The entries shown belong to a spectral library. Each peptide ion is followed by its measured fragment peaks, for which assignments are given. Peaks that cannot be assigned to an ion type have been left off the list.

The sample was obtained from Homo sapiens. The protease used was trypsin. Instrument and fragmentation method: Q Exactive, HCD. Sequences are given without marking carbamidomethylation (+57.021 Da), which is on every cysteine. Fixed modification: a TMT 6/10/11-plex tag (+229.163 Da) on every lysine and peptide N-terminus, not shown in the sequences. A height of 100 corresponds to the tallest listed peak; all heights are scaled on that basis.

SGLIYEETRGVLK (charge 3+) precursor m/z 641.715
230.1700 : 100 [tag ion]
600.3918 : 66 [b4+]
451.8026 : 64 [y6++]
487.3076 : 57 [b3+]
376.2753 : 53 [y1+]
489.3597 : 43 [y2+]
645.4489 : 43 [y4+]
892.4971 : 29 [b6+]
136.0757 : 26 [imm Y]
763.4550 : 25 [b5+]
459.3118 : 24 [a3+]
1021.5387 : 22 [b7+]
374.2233 : 21 [b2+]
317.2014 : 14 [b1+]
572.3937 : 13 [a4+]
784.5237 : 12 [y5-NH3+]
516.8254 : 11 [y7++ iso1]
293.1132 : 11 [YE internal]
516.3230 : 11 [y7++]
804.4709 : 11 [y12++ iso1]
588.4274 : 10 [y3+]
803.9703 : 9 [y12++]
718.9176 : 8 [y10++]
639.8477 : 8 [b9++]
289.2070 : 8 [a1+]
1324.7506 : 6 [y9+ iso1]
392.7641 : 6 [y5-NH3++]
1323.7476 : 6 [y9+]
864.5078 : 5 [a6+]
1318.6824 : 3 [b10-NH3+]
775.4547 : 3 [y11++]
1014.6188 : 3 [y7-NH3+]
Conf.: high